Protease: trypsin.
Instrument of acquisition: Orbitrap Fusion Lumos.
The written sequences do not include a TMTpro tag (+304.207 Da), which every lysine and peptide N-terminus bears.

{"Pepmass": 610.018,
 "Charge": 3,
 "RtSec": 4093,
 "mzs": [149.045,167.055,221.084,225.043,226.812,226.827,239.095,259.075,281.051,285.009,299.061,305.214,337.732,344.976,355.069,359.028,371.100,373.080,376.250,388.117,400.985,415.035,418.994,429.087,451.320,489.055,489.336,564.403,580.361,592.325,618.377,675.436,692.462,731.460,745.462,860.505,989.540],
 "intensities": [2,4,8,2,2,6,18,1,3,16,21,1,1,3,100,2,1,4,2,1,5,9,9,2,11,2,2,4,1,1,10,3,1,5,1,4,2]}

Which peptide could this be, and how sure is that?
#1 ALEIEEM[Oxidation]QLK [99%]

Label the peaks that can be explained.
305.214: cleaved tag | 376.250: b(1) | 451.320: y(1) | 489.336: b(2) | 564.403: y(2) | 618.377: b(3) | 675.436: y(3)-NH3 | 692.462: y(3) | 731.460: b(4) | 860.505: b(5) | 989.540: b(6)